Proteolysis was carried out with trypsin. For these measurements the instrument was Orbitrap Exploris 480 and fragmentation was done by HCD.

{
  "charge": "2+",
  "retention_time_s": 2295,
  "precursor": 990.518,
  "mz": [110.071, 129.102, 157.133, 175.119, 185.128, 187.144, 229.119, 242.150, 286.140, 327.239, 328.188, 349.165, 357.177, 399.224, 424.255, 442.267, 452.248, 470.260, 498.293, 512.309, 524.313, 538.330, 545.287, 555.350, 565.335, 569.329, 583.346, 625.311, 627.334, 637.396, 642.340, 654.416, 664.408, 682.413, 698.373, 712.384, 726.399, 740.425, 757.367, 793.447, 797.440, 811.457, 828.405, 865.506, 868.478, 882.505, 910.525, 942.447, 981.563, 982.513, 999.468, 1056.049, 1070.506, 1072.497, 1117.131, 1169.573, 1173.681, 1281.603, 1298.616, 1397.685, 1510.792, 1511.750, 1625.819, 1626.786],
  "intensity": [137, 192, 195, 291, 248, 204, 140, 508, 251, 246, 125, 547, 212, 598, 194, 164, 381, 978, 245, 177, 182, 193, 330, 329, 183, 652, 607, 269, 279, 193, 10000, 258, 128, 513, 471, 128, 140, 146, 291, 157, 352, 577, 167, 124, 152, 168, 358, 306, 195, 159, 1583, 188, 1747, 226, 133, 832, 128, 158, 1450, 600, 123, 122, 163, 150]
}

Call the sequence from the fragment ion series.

The precursor is at m/z 990.518, its charge is 2+, and its neutral mass is 1979.021 Da.

The y series goes from the C-terminus, and its starting value is water plus a proton (19.018):
y1 175.119: +156.101 = R
y ion 349.165: +174.046 = tentatively A + C, or S + S, order unknown
y ion 545.287: +196.122 = tentatively P + V, order unknown
y ion 642.340: +97.053 = P
y ion 757.367: +115.027 = D
y ion 828.405: +71.038 = A
y ion 942.447: +114.042 = N
y ion 999.468: +57.021 = G
y ion 1070.506: +71.038 = A
y ion 1169.573: +99.067 = V
y ion 1298.616: +129.043 = E
y ion 1397.685: +99.069 = V
What is left from the last y ion to MH+: 582.34 = an unresolved gap

Stepping through the b ions from the N-terminus, beginning from a proton (1.007):
b2 185.128: +184.121 = tentatively A + L/I, order unknown
b3 242.150: +57.022 = G
b5 470.260: +228.110 = tentatively D + L/I, or E + V, or M + P, order unknown
b6 583.346: +113.086 = L/I
b7 682.413: +99.067 = V
b8 811.457: +129.044 = E
b9 910.525: +99.068 = V
b10 981.563: +71.038 = A

That gives {184.121}G{228.110}LVEVAGNADP{196.122}{174.046}R; these steps do not settle the rest. Any L could be I.

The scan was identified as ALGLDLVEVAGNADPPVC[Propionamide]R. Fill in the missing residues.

The gap of 184.121 is AL, calculated 184.121.
The gap of 228.110 is LD, calculated 228.111.
The gap of 196.122 is PV, calculated 196.121.
The gap of 174.046 is C[Propionamide], calculated 174.046.
The peptide's calculated mass is 1979.015 Da.

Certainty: 90%
Explained peaks: 175.119 is y1; 349.165 is y2; 545.287 is y4; 642.340 is y5; 757.367 is y6; 828.405 is y7; 942.447 is y8; 999.468 is y9; 1070.506 is y10; 1169.573 is y11; 1298.616 is y12; 1397.685 is y13; 185.128 is b2; 242.150 is b3; 470.260 is b5; 583.346 is b6; 682.413 is b7; 811.457 is b8; 910.525 is b9; 981.563 is b10; 625.311 is y5-NH3; 452.248 is b5-H2O; 565.335 is b6-H2O; 664.408 is b7-H2O; 793.447 is b8-H2O; 157.133 is a2; 442.267 is a5; 555.350 is a6; 654.416 is a7; 229.119 is internal LD; 286.140 is internal GLD; 328.188 is internal DLV; 357.177 is internal EVAG; 399.224 is internal LGLD